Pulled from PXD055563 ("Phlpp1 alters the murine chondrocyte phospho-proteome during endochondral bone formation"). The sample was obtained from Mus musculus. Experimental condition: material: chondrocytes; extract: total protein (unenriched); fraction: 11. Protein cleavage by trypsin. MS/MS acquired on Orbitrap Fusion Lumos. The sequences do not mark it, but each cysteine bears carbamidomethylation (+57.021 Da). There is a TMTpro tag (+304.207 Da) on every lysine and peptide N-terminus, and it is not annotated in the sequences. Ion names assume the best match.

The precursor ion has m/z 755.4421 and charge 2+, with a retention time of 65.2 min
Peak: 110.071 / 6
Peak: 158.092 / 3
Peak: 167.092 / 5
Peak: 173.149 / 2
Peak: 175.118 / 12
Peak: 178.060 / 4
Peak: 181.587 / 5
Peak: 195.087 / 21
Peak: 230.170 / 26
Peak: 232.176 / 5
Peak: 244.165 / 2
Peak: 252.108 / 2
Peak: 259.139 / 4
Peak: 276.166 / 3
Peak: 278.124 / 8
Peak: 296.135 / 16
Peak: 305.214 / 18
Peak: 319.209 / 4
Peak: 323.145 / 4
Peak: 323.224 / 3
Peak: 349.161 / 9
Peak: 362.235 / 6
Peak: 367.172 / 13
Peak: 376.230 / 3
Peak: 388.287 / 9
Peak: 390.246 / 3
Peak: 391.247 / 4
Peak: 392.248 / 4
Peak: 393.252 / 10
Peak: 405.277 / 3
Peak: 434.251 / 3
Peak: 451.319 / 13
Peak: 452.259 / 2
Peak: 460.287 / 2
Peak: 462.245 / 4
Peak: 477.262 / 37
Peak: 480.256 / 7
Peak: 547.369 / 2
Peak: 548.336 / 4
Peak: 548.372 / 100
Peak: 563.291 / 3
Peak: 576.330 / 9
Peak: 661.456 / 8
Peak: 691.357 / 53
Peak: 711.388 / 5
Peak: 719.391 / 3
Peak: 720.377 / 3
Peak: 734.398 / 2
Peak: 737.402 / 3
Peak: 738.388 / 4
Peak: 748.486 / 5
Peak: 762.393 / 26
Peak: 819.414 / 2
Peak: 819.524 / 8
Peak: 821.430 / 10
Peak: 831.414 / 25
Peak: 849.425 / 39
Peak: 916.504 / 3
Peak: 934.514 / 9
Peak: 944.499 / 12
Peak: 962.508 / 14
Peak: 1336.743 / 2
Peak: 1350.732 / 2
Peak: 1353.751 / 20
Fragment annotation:
mz,ion
305.214,tag ion
362.235,b1
451.319,y1
477.262,b2
548.336,a3
548.372,y2
576.330,b3
661.456,y3
691.357,b4
734.398,a5
748.486,y4
762.393,b5
819.524,y5
821.430,a6
831.414,b6-H2O
849.425,b6
934.514,a7
944.499,b7-H2O
962.508,b7
Sequences that fit:
  GDVDASLPK: secure, 99%
Molecular formula: C54[13C]14H114N12[15N]4O21 | Calculated monoisotopic mass: 1508.8696 Da | Intensity explained: 60% | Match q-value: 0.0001